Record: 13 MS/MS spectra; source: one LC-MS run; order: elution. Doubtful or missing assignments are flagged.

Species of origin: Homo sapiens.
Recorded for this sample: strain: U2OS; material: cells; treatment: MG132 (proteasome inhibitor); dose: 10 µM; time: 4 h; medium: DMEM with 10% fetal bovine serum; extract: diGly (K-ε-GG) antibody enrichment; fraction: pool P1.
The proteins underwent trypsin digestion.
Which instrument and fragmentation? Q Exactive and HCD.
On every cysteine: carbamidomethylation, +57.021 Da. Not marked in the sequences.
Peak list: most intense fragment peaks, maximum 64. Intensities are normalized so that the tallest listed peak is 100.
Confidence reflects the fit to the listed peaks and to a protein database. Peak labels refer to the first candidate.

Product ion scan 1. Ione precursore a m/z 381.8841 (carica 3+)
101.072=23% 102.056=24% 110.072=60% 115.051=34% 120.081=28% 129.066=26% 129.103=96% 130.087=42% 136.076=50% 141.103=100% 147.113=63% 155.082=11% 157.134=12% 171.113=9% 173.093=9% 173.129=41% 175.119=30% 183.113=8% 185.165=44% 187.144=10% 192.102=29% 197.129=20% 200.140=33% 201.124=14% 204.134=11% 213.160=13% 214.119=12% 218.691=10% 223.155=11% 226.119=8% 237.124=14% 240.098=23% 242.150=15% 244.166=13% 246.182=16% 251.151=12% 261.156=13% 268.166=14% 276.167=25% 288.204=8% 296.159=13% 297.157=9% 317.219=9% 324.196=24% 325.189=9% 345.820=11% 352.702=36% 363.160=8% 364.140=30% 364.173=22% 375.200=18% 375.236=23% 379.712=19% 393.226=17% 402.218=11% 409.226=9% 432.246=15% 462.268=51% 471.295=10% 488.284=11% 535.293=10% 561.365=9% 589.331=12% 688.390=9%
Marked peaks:
ion	m/z
y1	147.113
y2	246.182
y4	432.246
y6^2	402.218
b2	213.160
y1-H2O	129.103
y1-NH3	130.087
a2	185.165
immonium E	102.056
Peptide: VLAGEK(gg)GEVK
Probability: 0.90
Calculated mass: 1142.6295 Da; Share of listed intensity explained: 23%; Bond coverage: 5 of 9; Source protein: TRAF3-interacting protein 1 (TRAF3IP1, Q8TDR0); Protein positions: 128-137; Protein's organism: Homo sapiens; Residues whose order the peaks leave open: V1-L2, A3-G4, E5-K6, G7-E8

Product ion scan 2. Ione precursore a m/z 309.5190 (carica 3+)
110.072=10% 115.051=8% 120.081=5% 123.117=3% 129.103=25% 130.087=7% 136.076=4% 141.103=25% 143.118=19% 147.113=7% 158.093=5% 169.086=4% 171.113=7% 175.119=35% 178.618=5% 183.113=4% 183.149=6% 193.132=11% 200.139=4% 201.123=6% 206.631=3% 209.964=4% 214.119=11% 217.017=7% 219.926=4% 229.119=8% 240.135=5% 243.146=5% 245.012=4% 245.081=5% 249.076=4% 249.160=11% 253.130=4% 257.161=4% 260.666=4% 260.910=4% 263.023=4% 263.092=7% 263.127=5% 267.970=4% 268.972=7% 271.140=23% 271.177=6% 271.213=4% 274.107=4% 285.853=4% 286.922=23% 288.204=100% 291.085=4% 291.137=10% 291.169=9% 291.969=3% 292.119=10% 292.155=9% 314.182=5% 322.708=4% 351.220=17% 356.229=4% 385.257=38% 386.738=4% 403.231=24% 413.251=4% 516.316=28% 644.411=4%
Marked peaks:
ion	m/z
y1	175.119
y2	288.204
y3	385.257
y3^2	193.132
b2	356.229
b2^2	178.618
b3	413.251
y1-NH3	158.093
y2-NH3	271.177
Peptide: K(gg)LGEPIR
Probability: 0.99
Calculated mass: 925.5345 Da; Share of listed intensity explained: 32%; Bond coverage: 5 of 6; Source protein: Centrosomal protein of 95 kDa (CEP95, Q96GE4); Protein positions: 252-258; Protein's organism: Homo sapiens; Residues whose order the peaks leave open: K1-L2

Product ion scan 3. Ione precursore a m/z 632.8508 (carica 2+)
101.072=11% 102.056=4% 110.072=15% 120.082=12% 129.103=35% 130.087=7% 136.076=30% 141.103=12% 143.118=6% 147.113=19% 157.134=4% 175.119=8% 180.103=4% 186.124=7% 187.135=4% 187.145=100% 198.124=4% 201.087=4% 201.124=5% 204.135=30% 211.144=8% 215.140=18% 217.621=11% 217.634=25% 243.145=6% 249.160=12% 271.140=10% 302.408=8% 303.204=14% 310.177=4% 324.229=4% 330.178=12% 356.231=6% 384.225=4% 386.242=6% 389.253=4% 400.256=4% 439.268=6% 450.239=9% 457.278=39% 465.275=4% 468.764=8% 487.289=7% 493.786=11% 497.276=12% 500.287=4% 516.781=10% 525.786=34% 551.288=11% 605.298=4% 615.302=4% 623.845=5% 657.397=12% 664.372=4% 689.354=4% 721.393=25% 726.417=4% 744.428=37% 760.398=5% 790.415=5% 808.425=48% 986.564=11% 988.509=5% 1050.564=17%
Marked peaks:
ion	m/z
y1	147.113
y2	204.135
y3	303.204
y4	450.239
y5	551.288
y6	664.372
y7	721.393
y8	808.425
y9	1050.564
y9^2	525.786
b2	215.140
b3	457.278
y1-H2O	129.103
y1-NH3	130.087
y2-H2O	186.124
y4-CH4SO	386.242
y5-CH4SO	487.289
y7-CH4SO	657.397
y8-CH4SO	744.428
y8-H2O	790.415
y9-CH4SO	986.564
y9-CH4SO^2	493.786
y9-H2O^2	516.781
b3-H2O	439.268
a2	187.145
precursor-H2O^2	623.845
int K(gg)S	330.178
int LK(gg)	356.231
int LK(gg)SG	500.287
Peptide: TLK(gg)SGLTM(ox)VGK
Probability: 0.99
Calculated mass: 1263.6857 Da; Share of listed intensity explained: 67%; Bond coverage: 9 of 10; Source protein: BCAS3 microtubule associated cell migration factor (BCAS3, Q9H6U6); Protein positions: 275-285; Protein's organism: Homo sapiens; Residues whose order the peaks leave open: T1-L2

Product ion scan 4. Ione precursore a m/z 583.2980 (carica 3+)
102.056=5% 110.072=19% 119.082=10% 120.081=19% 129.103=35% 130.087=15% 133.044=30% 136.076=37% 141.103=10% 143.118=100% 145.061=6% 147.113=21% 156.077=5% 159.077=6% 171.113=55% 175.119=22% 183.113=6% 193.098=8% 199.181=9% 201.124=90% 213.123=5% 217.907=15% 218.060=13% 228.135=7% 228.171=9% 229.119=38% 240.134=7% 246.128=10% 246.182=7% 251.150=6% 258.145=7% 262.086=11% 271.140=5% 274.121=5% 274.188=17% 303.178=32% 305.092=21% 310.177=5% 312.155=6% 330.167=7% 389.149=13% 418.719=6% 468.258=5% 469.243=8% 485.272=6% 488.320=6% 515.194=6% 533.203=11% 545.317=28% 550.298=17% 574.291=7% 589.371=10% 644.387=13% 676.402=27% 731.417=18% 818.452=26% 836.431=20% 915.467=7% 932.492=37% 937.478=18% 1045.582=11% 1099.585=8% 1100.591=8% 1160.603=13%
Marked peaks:
ion	m/z
y1	175.119
y3	303.178
y4	545.317
y5	644.387
y6	731.417
y7	818.452
y8	932.492
y9	1045.582
y10	1160.603
b2	171.113
b3	258.145
y8-NH3	915.467
b3-H2O	240.134
a2	143.118
int SGC	305.092
int CLD	389.149
immonium C(cam)	133.044
Peptide: VASGCLDINSSVK(gg)GAR
Probability: 0.99
Calculated mass: 1746.8683 Da; Share of listed intensity explained: 41%; Bond coverage: 11 of 15; Source protein: Propionyl-CoA carboxylase beta chain, mitochondrial (PCCB, P05166); Protein positions: 361-376; Protein's organism: Homo sapiens; Residues whose order the peaks leave open: V1-A2, G4-L6, G14-A15

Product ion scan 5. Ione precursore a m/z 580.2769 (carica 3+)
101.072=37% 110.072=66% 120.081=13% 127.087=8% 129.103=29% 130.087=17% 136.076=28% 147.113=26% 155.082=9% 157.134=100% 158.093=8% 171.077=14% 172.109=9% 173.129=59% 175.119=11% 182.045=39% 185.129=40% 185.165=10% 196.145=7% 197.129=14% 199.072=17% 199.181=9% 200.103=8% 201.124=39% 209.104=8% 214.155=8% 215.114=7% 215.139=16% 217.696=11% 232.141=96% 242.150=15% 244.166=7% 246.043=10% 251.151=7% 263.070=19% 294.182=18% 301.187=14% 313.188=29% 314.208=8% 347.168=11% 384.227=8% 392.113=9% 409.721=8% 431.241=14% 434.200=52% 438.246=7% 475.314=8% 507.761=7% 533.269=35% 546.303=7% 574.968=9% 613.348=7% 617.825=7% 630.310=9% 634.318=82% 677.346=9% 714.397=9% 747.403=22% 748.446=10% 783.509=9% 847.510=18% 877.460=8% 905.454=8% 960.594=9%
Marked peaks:
ion	m/z
y1	147.113
y2	294.182
y3	431.241
y5	677.346
y7	905.454
b2	263.070
b3	392.113
y1-H2O	129.103
y1-NH3	130.087
y5-CH4SO	613.348
b2-CH4SO	199.072
immonium H	110.072
immonium F	120.081
Peptide: DM(ox)ELSK(gg)DIM(ox)VHFK
Probability: 0.99
Calculated mass: 1737.8066 Da; Share of listed intensity explained: 20%; Bond coverage: 7 of 12; Source protein: Cullin-4A (CUL4A, Q13619); Protein positions: 497-509; Protein's organism: Homo sapiens; Residues whose order the peaks leave open: D1-M2, L4-K6, D7-I8, M9-V10
Likely co-fragmented peptide: QLAHIYHYYIHGPK, charge 3, m/z 580.64; its peaks: b2 242.150, y2 244.166, y3 301.187, b3 313.188, y4 438.246, y6 714.397, y7 877.460

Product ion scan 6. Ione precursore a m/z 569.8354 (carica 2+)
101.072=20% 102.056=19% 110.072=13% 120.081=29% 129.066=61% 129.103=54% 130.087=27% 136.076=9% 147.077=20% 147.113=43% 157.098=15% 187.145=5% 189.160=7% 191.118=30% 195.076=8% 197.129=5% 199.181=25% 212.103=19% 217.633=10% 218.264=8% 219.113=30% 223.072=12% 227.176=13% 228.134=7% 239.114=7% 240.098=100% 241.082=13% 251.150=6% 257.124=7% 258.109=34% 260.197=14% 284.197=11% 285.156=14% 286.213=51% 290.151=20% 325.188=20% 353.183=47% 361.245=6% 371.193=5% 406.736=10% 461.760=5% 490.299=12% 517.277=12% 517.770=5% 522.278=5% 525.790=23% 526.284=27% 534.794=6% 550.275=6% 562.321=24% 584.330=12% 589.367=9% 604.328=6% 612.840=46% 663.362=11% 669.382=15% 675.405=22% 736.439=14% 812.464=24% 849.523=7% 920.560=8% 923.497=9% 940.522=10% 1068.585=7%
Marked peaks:
ion	m/z
y1	147.113
y3	490.299
y4	589.367
y5	736.439
y6	849.523
y7	920.560
b2	219.113
b3	290.151
y1-H2O	129.103
y1-NH3	130.087
a2	191.118
immonium F	120.081
Peptide: AFALFVK(gg)TK
Probability: 0.99
Calculated mass: 1137.6546 Da; Share of listed intensity explained: 24%; Bond coverage: 6 of 8; Source protein: Thiosulfate sulfurtransferase/rhodanese-like domain-containing protein 2 (TSTD2, Q5T7W7); Protein positions: 56-64; Protein's organism: Homo sapiens; Residues whose order the peaks leave open: A1-F2, K7-T8
Likely co-fragmented peptide: EQLLGVQQHLSNTLK, charge 3, m/z 569.99; its peaks: b2 258.109, y2 260.197, y3 361.245, b3 371.193, y5 562.321, y6 675.405, y7 812.464, y8 940.522, y9 1068.585

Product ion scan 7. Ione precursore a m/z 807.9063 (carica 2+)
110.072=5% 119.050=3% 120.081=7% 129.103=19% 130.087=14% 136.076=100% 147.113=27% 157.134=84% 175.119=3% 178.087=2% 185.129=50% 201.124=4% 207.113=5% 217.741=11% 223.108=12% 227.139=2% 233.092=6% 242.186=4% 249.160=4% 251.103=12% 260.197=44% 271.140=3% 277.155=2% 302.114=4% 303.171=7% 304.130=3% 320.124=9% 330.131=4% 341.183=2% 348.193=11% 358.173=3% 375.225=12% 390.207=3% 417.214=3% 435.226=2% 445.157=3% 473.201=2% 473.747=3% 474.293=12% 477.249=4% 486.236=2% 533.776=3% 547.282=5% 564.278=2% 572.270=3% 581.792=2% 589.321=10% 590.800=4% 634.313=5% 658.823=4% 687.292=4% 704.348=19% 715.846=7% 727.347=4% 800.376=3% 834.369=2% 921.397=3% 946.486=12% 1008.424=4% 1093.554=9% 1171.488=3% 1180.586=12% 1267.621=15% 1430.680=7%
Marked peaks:
ion	m/z
y1	147.113
y2	260.197
y3	375.225
y4	474.293
y5	589.321
y6	704.348
y7	946.486
y7^2	473.747
y8	1093.554
y8^2	547.282
y9	1180.586
y9^2	590.800
y10	1267.621
y10^2	634.313
y11	1430.680
y11^2	715.846
b2	185.129
b3	348.193
b4	435.226
y1-H2O	129.103
y1-NH3	130.087
y2-H2O	242.186
y9-H2O^2	581.792
b4-H2O	417.214
a2	157.134
int YS-CO	223.108
int YS-H2O	233.092
int IY-CO	249.160
int YS	251.103
int IY	277.155
int DDV	330.131
int K(gg)D	358.173
int DDVD	445.157
int K(gg)DD	473.201
int SFK(gg)	477.249
int SSFK(gg)	564.278
int K(gg)DDV	572.270
immonium F	120.081
immonium Y	136.076
Peptide: AIYSSFK(gg)DDVDLK
Probability: 0.99
Calculated mass: 1613.7937 Da; Share of listed intensity explained: 85%; Bond coverage: 11 of 12; Source protein: Kin of IRRE-like protein 1 (KIRREL1, Q96J84); Protein positions: 570-582; Protein's organism: Homo sapiens; Residues whose order the peaks leave open: A1-I2

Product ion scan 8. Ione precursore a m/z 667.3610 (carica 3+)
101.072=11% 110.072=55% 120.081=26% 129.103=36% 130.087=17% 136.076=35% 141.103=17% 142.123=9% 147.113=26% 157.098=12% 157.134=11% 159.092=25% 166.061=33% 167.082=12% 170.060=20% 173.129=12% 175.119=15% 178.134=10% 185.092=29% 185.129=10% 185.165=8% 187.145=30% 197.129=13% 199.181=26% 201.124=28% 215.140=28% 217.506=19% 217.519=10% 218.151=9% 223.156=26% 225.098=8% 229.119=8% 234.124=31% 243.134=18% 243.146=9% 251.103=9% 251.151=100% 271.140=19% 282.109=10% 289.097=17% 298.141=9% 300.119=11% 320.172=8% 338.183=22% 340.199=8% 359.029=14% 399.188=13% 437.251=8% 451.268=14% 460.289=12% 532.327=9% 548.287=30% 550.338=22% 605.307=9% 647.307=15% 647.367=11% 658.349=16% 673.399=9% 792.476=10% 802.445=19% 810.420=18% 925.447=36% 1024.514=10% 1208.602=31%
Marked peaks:
ion	m/z
y1	147.113
y4	548.287
y6	810.420
y7	925.447
y8	1024.514
y10	1208.602
b2	251.151
b3	338.183
b4	451.268
b5	550.338
b6	792.476
y1-H2O	129.103
y1-NH3	130.087
b3-H2O	320.172
b5-H2O	532.327
a2	223.156
int PSVD	399.188
int HSLV	437.251
immonium Q	101.072
immonium H	110.072
immonium Y	136.076
Peptide: LHSLVK(gg)PSVDYVCQLK
Probability: 0.99
Calculated mass: 1999.0561 Da; Share of listed intensity explained: 44%; Bond coverage: 10 of 15; Source protein: Glutathione S-transferase LANCL1 (LANCL1, O43813); Protein positions: 240-255; Protein's organism: Homo sapiens; Residues whose order the peaks leave open: L1-H2, P7-S8, Y11-V12, C13-L15

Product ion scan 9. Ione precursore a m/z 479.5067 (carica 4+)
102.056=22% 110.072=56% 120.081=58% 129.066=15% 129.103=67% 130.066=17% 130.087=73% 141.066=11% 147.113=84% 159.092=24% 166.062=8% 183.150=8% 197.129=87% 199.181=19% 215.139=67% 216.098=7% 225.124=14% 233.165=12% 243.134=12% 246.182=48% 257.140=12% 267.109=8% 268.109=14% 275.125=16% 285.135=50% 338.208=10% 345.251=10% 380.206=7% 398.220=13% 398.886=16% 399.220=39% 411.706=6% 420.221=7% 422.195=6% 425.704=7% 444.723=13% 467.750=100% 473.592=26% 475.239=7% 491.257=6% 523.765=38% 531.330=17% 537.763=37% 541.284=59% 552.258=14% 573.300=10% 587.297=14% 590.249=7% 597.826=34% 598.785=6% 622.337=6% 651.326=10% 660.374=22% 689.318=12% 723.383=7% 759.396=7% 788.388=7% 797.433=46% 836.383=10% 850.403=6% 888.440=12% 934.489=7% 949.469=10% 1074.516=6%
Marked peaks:
ion	m/z
y1	147.113
y2	246.182
y11^2	723.383
y1-H2O	129.103
y1-NH3	130.087
b10-H2O^2	622.337
a2	199.181
immonium E	102.056
immonium H	110.072
immonium F	120.081
Peptide: ILNEPLK(gg)HSDFFNVK
Probability: 0.60
Likely co-fragmented peptide: ELLFHHEWVVK, charge 3, m/z 479.60; its peaks: b2 243.134, y3 345.251, y4 531.330, y5 660.374, y6 797.433, y7 934.489

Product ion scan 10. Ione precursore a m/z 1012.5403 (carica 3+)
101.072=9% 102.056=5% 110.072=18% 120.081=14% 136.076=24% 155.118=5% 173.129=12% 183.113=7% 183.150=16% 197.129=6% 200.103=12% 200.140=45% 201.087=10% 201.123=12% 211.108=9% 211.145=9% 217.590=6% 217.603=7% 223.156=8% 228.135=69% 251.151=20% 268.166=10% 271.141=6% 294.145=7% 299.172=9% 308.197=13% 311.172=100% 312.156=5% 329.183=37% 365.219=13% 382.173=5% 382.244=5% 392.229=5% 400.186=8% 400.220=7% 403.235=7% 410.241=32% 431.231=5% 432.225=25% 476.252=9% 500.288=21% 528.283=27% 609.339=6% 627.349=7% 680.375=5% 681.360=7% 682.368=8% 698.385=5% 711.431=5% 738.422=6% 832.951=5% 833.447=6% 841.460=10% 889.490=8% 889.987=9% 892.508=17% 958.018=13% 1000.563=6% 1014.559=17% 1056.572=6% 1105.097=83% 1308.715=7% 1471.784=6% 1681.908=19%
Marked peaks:
ion	m/z
y3	432.225
y5	682.368
y7	892.508
y10	1308.715
y11	1471.784
y13	1681.908
y13^2	841.460
y17^2	1056.572
y18^2	1105.097
b2	228.135
b3	329.183
b6	627.349
b7	698.385
y13-NH3^2	832.951
b2-NH3	211.108
b3-H2O	311.172
b3-NH3	312.156
b4-H2O	410.241
b6-H2O	609.339
b7-H2O	680.375
b7-NH3	681.360
a2	200.140
int TV-CO	173.129
int TV-H2O	183.113
int PL-CO	183.150
int QA	200.103
int AE	201.087
int TV	201.123
int PL	211.145
int LH-CO	223.156
int LH	251.151
int PLG	268.166
int QAA	271.141
int VQA	299.172
int PPL	308.197
int PPLG	365.219
int QAAE	400.186
int TVQA	400.220
int PLGY	431.231
int PPLGY	528.283
int PLHIHL	711.431
immonium Q	101.072
immonium E	102.056
immonium H	110.072
immonium Y	136.076
y13-NH3^2+i	833.447
Peptide: NLTVQAAEPPLGYPIYSSK(gg)PLHIHLY
Probability: 0.90
Calculated mass: 3034.5916 Da; Share of listed intensity explained: 83%; Bond coverage: 12 of 25; Source protein: Pecanex-like protein 4 (PCNX4, Q63HM2); Protein positions: 1147-1172; Protein's organism: Homo sapiens; Residues whose order the peaks leave open: N1-L2, V4-A6, P10-Y13, P14-I15, S17-K19, P20-L21, H22-I23, H24-Y26

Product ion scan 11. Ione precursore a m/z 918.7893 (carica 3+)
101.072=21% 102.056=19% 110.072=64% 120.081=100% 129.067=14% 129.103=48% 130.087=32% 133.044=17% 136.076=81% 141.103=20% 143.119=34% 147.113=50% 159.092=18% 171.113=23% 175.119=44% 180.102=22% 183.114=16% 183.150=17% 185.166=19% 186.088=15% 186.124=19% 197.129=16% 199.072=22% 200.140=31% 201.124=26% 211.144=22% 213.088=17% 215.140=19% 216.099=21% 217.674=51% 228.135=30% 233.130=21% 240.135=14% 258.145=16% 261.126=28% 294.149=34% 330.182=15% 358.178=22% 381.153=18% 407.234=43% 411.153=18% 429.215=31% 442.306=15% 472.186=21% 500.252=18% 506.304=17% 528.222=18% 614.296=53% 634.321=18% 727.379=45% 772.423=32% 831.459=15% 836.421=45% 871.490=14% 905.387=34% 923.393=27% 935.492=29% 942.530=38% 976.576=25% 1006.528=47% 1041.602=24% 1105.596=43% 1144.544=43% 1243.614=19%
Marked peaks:
ion	m/z
y1	147.113
y2	294.149
y3	407.234
y4	506.304
y7	836.421
y8	935.492
y9	1006.528
y10	1105.596
b6	923.393
y1-H2O	129.103
y1-NH3	130.087
y4-CH4SO	442.306
y7-CH4SO	772.423
y8-CH4SO	871.490
y9-CH4SO	942.530
y10-CH4SO	1041.602
b6-H2O	905.387
a1	102.056
int AVS-H2O	240.135
int AVS	258.145
int PPY	358.178
int PPYA	429.215
int PPYAA	500.252
int PPYAAN	614.296
int K(gg)YDL	634.321
immonium Q	101.072
immonium C(cam)	133.044
immonium Y	136.076
Peptide: ECK(gg)YDLPPYAANIVAVSQDVLM(ox)K
Probability: 0.90
Calculated mass: 2753.3404 Da; Share of listed intensity explained: 48%; Bond coverage: 9 of 22; Source protein: Importin-13 (IPO13, O94829); Protein positions: 557-579; Protein's organism: Homo sapiens; Residues whose order the peaks leave open: E1-L6, P7-I13, S17-D19

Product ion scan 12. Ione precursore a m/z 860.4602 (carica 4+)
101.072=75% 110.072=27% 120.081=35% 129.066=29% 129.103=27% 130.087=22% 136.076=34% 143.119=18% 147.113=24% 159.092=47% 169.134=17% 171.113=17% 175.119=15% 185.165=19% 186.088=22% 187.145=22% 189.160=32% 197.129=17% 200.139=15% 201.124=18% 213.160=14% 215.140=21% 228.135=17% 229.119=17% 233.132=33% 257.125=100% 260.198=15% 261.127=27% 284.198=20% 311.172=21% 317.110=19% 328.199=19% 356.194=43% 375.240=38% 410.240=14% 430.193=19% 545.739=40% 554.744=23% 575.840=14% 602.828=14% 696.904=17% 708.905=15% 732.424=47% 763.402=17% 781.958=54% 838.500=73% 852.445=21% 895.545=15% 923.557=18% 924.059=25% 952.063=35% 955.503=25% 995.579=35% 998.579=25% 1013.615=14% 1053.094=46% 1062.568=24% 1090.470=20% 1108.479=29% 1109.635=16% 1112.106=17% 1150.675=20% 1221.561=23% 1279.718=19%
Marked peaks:
ion	m/z
y1	147.113
y2	260.198
y9	1013.615
y10	1150.675
y10^2	575.840
y11	1279.718
y12^2	696.904
y13^2	732.424
y14^2	781.958
y15^2	838.500
y17^2	923.557
y18^2	952.063
y19^2	995.579
y20^2	1053.094
y21^2	1109.635
b2	261.127
b9	1108.479
b9^2	554.744
b10	1221.561
y1-H2O	129.103
y1-NH3	130.087
b2-CH4SO	197.129
b9-H2O	1090.470
b9-H2O^2	545.739
a2	233.132
int GI-CO	143.119
int GI	171.113
int IV-CO	185.165
int TI-CO	187.145
int IN-CO	200.139
int LD-CO	201.124
int IV	213.160
int TI	215.140
int IN	228.135
int LD	229.119
int GII	284.198
int DSGG	317.110
immonium H	110.072
immonium Y	136.076
y17^2+i	924.059
Peptide: M(ox)LEGPHYYTILDSGGIIVAIEHSSRPINVIK
Probability: 0.99
Calculated mass: 3437.8017 Da; Share of listed intensity explained: 59%; Bond coverage: 16 of 30; Source protein: Sortilin (SORT1, Q99523); Protein positions: 518-548; Protein's organism: Homo sapiens; Residues whose order the peaks leave open: M1-L2, E3-T9, G15-I16, S23-V29

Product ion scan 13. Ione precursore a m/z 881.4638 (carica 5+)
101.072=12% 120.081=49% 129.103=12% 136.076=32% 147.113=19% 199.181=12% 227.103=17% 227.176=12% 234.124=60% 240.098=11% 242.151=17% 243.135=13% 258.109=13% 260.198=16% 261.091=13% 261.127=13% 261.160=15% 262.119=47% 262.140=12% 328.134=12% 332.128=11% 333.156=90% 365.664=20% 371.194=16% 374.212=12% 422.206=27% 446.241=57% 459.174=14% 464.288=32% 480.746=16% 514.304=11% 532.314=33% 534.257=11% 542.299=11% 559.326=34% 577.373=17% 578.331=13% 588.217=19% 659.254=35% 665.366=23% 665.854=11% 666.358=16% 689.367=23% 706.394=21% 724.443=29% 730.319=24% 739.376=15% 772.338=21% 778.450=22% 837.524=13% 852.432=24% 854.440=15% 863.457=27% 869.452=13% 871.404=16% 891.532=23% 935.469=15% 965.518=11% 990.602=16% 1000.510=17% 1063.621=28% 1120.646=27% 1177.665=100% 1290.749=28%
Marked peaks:
ion	m/z
y1	147.113
y2	262.140
y7	863.457
y8	1000.510
y15^2	935.469
y1-H2O	129.103
b8-H2O	730.319
immonium Q	101.072
immonium F	120.081
immonium Y	136.076
Peptide: TCGGATVTIVSGLLM(ox)LLLFLSELQYYLTTEVHPELYVDK
Probability: 0.60